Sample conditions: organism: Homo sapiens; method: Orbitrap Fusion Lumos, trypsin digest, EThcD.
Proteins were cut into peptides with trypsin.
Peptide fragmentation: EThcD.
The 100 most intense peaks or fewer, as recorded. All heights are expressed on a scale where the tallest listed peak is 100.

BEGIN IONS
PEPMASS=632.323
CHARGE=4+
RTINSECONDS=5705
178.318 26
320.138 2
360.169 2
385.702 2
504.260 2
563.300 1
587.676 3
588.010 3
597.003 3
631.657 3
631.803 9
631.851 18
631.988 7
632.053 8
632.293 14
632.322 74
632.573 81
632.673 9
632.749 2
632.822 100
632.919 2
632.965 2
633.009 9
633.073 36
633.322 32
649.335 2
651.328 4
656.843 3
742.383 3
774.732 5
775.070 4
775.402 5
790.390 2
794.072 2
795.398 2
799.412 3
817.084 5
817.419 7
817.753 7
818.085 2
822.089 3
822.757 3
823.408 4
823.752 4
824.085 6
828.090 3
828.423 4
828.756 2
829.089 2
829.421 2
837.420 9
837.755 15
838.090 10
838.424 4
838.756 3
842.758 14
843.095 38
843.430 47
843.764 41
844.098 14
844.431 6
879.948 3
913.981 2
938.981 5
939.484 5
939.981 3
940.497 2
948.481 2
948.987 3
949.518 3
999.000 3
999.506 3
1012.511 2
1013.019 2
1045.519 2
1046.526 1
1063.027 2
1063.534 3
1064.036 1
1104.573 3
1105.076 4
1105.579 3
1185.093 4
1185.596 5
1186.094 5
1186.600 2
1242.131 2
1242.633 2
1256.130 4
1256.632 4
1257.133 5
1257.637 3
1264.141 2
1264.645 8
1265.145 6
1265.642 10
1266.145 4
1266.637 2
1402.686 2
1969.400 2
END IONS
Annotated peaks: 656.843: y12^2+ | 563.300: z10^2+ | 938.981: z18^2+ | 1012.511: z19^2+ | 1104.573: z21^2+ | 774.732: z22^3+ | 320.138: c3 | 504.260: c5 | 651.328: c6 | 1045.519: c10 | 1402.686: c14 | 879.948: c18^2+ | 948.481: c19^2+ | 999.000: c20^2+ | 1063.027: c21^2+ | 1185.093: c23^2+ | 790.390: c23^3+ | 940.497: z8+1 | 632.322: prec^4+ | 842.758: prec^3+ | 632.573: prec^4+ iso1 | 632.822: prec^4+ iso2 | 775.070: z22^3+ iso1 | 775.402: z22^3+ iso2 | 843.095: prec^3+ iso1 | 843.430: prec^3+ iso2 | 843.764: prec^3+ iso3 | 939.484: z18^2+ iso1 | 939.981: z18^2+ iso2 | 948.987: c19^2+ iso1 | 999.506: c20^2+ iso1 | 1013.019: z19^2+ iso1 | 1046.526: c10 iso1 | 1063.534: c21^2+ iso1 | 1064.036: c21^2+ iso2 | 1105.076: z21^2+ iso1 | 1105.579: z21^2+ iso2 | 1185.596: c23^2+ iso1 | 1186.094: c23^2+ iso2 | 1186.600: c23^2+ iso3
Proposed sequence: MGNLAFLGSHSVNGVSGLHTQLMR
Estimated confidence: 99%
Competing matches: none found
PTMs: none | Elemental formula: C108H176N34O32S2 | Backbone bonds with an ion: 12 of 23 | Measured neutral mass: 2525.263 Da | Residues the ladder does not order: M1-G2, L4-A5, L7-H10, S11-V12, N13-G14, V15-L18, L22-M23